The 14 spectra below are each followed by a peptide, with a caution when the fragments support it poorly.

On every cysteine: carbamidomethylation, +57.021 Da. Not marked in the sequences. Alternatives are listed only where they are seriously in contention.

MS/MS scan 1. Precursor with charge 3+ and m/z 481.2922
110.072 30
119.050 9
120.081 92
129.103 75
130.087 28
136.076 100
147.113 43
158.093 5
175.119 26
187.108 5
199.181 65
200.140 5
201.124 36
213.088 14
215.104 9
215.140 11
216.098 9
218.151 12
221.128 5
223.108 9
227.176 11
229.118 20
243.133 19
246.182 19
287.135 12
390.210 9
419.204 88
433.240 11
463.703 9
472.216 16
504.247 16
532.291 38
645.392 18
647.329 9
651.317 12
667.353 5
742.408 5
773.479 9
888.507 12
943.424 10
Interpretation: LLEVVDKGSAAIVK - fairly high
Calculated monoisotopic mass: 1440.8552 Da
Ion assignments: 129.10: y1-H2O; 199.18: a2; 147.11: y1; 130.09: y1-NH3; 246.18: y2; 645.39: y7; 287.14: internal GSAA; 888.51: y9; 227.18: b2; 216.10: internal GSA; 773.48: y8

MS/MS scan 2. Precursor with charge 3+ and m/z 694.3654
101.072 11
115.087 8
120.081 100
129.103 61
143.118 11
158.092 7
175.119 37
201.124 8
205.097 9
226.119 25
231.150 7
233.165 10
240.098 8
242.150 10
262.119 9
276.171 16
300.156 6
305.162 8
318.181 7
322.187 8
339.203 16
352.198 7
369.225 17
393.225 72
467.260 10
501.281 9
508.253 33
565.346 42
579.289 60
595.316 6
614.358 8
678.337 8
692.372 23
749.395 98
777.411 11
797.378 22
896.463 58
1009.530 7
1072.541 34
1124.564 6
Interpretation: KFPQLQQSDIFGLADAFR - high
Calculated monoisotopic mass: 2080.0742 Da
Ion assignments: 120.08: imm. F; 749.40: y7; 393.23: y3; 579.29: y5; 896.46: y8; 175.12: y1; 1072.54: b9; 508.25: y4; 226.12: internal PQ; 692.37: y6; 339.20: internal PQL; 276.17: b2; 101.07: imm. Q; 242.15: internal QL; 467.26: internal PQLQ; 501.28: b4; 205.10: internal FG; 305.16: y2-NH3; 322.19: y2; 158.09: y1-NH3; 318.18: internal IFG; 595.32: internal PQLQQ; 300.16: internal LAD; 1124.56: y10

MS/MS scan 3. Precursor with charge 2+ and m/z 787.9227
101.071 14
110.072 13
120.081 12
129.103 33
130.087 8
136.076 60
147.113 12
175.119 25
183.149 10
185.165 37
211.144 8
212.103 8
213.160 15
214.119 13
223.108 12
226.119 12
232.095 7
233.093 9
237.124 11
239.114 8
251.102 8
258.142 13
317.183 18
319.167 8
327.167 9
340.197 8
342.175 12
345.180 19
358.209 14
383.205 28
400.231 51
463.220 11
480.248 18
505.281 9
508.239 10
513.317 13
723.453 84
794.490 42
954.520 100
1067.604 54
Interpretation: YSSGLICAPILPQR - high
Calculated monoisotopic mass: 1573.8286 Da
Ion assignments: 954.52: y8; 723.45: y6; 136.08: imm. Y; 1067.60: y9; 400.23: y3; 794.49: y7; 383.21: y3-NH3; 175.12: y1; 345.18: internal SSGL; 480.25: a5; 101.07: imm. Q; 513.32: y4; 223.11: a2; 226.12: internal PQ; 183.15: internal PI-CO; 508.24: b5; 233.09: b2-H2O; 211.14: internal PI; 251.10: b2; 232.10: internal SSG

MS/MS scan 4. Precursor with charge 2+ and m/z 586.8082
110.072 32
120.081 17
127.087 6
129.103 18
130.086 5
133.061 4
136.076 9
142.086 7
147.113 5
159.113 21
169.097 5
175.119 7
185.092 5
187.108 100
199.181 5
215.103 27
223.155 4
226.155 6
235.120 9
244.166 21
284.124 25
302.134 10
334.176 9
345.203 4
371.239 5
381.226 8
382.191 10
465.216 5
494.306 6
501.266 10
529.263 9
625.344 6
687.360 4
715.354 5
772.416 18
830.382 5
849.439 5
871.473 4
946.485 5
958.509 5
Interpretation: DVSVFMLHPK - high
Calculated monoisotopic mass: 1171.6060 Da
Ion assignments: 187.11: a2; 110.07: imm. H; 215.10: b2; 284.12: b3-H2O; 244.17: y2; 129.10: y1-H2O; 772.42: y6; 120.08: imm. F; 382.19: internal MLH; 302.13: b3; 334.18: internal SVF; 235.12: internal HP; 381.23: y3; 625.34: y5; 226.16: y2-H2O; 494.31: y4; 958.51: y8; 130.09: y1-NH3; 465.22: internal SVFM; 147.11: y1; 871.47: y7

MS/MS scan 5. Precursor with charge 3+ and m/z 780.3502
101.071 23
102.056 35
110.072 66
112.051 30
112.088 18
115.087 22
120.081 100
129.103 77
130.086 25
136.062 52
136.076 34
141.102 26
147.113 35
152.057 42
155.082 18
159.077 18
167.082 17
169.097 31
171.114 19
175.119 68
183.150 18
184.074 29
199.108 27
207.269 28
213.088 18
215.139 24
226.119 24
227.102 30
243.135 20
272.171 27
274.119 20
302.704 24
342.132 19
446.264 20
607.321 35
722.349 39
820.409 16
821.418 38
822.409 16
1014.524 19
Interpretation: GPGRPGGS[+79.9663]QDSAEELVDFGEVR - very low / GPGRPGGSQDS[+79.9663]AEELVDFGEVR - very low
Ion assignments, taking the likeliest candidate: 120.08: imm. F; 175.12: y1; 722.35: y6; 821.42: y7; 102.06: imm. E; 607.32: y5; 101.07: imm. Q; 155.08: b2; 112.09: imm. R-NH3

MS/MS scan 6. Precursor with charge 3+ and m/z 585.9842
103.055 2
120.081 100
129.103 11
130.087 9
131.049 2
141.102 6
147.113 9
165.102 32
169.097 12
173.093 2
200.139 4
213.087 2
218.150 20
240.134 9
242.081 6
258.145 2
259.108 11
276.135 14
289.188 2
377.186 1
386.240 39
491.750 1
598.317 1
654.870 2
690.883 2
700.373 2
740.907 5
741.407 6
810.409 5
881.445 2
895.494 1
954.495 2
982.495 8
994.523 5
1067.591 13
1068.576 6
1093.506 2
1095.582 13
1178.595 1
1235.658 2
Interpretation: FQTALEREPNALPAAK - high
Calculated monoisotopic mass: 1754.9315 Da
Ion assignments: 120.08: imm. F; 386.24: y4; 218.15: y2; 276.14: b2; 169.10: internal PA; 129.10: y1-H2O; 259.11: b2-NH3; 147.11: y1; 240.13: internal PAA; 130.09: y1-NH3; 741.41: y14^2+ iso1; 141.10: internal PA-CO; 740.91: y14^2+; 200.14: y2-H2O; 654.87: y12^2+; 173.09: internal TA; 289.19: y3; 377.19: b3

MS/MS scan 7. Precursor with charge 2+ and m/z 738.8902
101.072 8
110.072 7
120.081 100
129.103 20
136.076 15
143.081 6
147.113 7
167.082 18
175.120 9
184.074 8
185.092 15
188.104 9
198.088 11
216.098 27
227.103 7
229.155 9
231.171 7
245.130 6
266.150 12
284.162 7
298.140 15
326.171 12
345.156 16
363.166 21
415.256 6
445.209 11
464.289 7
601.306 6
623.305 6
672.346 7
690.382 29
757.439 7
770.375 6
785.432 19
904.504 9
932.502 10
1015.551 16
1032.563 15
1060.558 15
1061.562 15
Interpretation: NTFVPLDPEAFVK - high
Calculated monoisotopic mass: 1475.7660 Da
Ion assignments: 120.08: imm. F; 690.38: y6; 216.10: b2; 363.17: b3; 129.10: y1-H2O; 1015.55: y9; 345.16: b3-H2O; 298.14: internal PEA; 326.17: internal PLD; 198.09: b2-H2O; 445.21: b4-NH3; 188.10: a2; 229.16: y2-NH3; 464.29: y4; 227.10: internal PE; 147.11: y1; 770.38: b7-NH3; 623.31: internal PLDPEA

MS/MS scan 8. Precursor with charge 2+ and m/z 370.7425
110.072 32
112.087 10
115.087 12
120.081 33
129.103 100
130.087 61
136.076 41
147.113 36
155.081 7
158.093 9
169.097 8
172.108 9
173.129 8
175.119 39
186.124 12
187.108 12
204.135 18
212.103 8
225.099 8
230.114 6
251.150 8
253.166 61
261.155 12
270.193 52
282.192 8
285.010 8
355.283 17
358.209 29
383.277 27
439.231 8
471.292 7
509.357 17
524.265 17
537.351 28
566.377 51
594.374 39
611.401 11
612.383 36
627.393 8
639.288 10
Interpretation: IRIPGGK - high
Calculated monoisotopic mass: 739.4705 Da
Ion assignments: 129.10: y1-H2O; 130.09: y1-NH3; 253.17: b2-NH3; 270.19: b2; 566.38: a6; 594.37: b6; 147.11: y1; 358.21: y4; 537.35: b5; 383.28: b3; 204.14: y2; 509.36: a5; 355.28: a3; 187.11: y2-NH3; 261.16: y3; 186.12: y2-H2O; 112.09: imm. R-NH3; 212.10: internal PGG; 627.39: y6; 471.29: y5; 155.08: internal PG

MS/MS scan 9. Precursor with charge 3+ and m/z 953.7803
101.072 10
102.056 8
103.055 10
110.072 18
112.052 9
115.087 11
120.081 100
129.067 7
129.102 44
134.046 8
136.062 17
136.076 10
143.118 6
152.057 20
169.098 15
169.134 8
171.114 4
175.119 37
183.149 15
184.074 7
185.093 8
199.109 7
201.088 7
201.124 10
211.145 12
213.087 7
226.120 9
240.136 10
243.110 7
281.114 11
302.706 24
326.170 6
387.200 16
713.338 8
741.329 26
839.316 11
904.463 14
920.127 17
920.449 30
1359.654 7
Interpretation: DSGRGGS[+79.9663]AAPPPLKEGEDSLQIMVPDR - very low / DS[+79.9663]GRGGSAAPPPLKEGEDSLQIMVPDR - very low
Ion assignments, taking the likeliest candidate: 175.12: y1; 741.33: b9-H3PO4; 387.20: y3; 839.32: b9; 101.07: imm. Q; 102.06: imm. E; 1359.65: y12

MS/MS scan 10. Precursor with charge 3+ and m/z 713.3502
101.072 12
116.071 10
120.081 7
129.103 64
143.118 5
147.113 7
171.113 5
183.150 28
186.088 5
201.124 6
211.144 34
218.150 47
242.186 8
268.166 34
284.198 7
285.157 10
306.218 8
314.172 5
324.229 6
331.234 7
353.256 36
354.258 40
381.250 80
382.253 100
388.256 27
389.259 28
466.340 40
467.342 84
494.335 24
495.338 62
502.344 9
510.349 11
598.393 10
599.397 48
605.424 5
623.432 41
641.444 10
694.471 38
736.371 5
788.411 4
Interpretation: VGQLGLEM[+15.9949]TDDQVKECTAK - low
Ion assignments: 129.10: a2; 218.15: y2; 101.07: imm. Q; 285.16: b3; 147.11: y1; 201.12: y2-NH3; 736.37: y6

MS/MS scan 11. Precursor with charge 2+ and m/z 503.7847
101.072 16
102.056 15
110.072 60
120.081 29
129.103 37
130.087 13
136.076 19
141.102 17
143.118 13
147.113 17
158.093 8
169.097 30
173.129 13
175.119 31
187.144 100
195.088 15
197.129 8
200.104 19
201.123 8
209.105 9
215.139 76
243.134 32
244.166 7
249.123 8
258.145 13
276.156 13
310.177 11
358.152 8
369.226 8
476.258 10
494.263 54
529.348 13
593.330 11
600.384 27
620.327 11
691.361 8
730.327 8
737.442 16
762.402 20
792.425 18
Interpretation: TLAQVPSYK - high
Calculated monoisotopic mass: 1005.5495 Da
Ion assignments: 187.14: a2; 215.14: b2; 494.26: y4; 129.10: y1-H2O; 136.08: imm. Y; 792.43: y7; 147.11: y1; 101.07: imm. Q; 130.09: y1-NH3; 310.18: y2; 593.33: y5; 197.13: b2-H2O

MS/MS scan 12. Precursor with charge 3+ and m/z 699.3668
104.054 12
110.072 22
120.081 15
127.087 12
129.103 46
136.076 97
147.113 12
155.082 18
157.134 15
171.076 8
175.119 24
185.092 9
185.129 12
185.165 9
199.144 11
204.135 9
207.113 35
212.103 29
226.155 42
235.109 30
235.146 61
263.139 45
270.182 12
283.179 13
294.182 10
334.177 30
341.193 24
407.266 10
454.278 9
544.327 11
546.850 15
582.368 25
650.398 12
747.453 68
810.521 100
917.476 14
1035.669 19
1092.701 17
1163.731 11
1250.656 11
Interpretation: VYALTSPNPSSTMPPVIHGK - fairly high
Calculated monoisotopic mass: 2095.0772 Da
Ion assignments: 136.08: imm. Y; 747.45: y7; 235.15: a2; 129.10: y1-H2O; 263.14: b2; 207.11: internal YA-CO; 235.11: internal YA; 334.18: b3; 212.10: internal PN; 341.19: y3; 110.07: imm. H; 157.13: internal AL-CO; 917.48: y18^2+; 104.05: imm. M; 147.11: y1; 185.13: internal AL; 650.40: y6; 1250.66: y12; 544.33: internal PPVIH; 407.27: internal PPVI; 294.18: internal PPV; 204.14: y2; 185.09: internal SP; 454.28: y4

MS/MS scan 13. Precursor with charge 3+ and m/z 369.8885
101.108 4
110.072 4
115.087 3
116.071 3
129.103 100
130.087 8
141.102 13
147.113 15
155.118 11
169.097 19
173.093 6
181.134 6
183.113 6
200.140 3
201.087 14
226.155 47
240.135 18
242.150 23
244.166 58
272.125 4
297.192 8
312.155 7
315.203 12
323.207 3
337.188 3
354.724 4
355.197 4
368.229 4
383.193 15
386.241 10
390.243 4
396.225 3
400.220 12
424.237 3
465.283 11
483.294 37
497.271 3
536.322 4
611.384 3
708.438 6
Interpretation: KAEAPKPAAPK - fairly high
Calculated monoisotopic mass: 1106.6448 Da
Ion assignments: 129.10: y1-H2O; 244.17: y2; 226.16: y2-H2O; 483.29: y5; 242.15: y5^2+; 169.10: internal AP; 240.14: b5-H2O^2+; 147.11: y1; 383.19: b4-NH3; 201.09: internal AE; 141.10: internal AP-CO; 315.20: y3; 400.22: b4; 465.28: internal PKPAA; 386.24: y4; 130.09: y1-NH3; 297.19: y3-H2O; 312.16: b3-NH3; 708.44: y7; 173.09: internal AE-CO; 183.11: b2-NH3; 272.13: internal AEA; 354.72: y7^2+; 390.24: y8^2+; 101.11: a1; 368.23: y4-H2O; 200.14: b2; 497.27: b5; 424.24: b9-NH3^2+; 611.38: y6; 323.21: internal PKP; 337.19: internal PAAP

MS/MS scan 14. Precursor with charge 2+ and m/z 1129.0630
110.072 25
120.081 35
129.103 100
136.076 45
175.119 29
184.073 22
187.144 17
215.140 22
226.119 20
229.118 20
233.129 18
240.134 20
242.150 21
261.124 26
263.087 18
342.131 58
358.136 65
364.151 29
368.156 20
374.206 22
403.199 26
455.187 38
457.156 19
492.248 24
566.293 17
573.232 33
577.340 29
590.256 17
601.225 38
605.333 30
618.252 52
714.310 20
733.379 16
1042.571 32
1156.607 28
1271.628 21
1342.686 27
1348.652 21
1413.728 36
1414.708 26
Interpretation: [+42.0106]-SNNPYLLAADNPEACIALLR - fairly high
Calculated monoisotopic mass: 2256.1209 Da
Ion assignments: 358.14: b3; 618.25: b5; 136.08: imm. Y; 455.19: b4; 601.23: b5-NH3; 1413.73: y13; 1042.57: y9; 175.12: y1; 1156.61: y10; 1342.69: y12; 374.21: internal PYL; 1271.63: y11; 714.31: b6-NH3; 590.26: a5

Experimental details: Sample: Neurospora crassa. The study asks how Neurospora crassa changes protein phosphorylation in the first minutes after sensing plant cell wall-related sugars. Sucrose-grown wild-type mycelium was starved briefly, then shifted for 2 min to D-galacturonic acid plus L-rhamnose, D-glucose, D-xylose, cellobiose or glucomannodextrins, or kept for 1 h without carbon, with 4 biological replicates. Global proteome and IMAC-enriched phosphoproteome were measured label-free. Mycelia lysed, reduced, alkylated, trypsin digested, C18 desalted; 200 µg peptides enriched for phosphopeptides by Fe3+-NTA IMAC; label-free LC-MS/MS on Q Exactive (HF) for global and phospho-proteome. Protein digestion was performed with trypsin.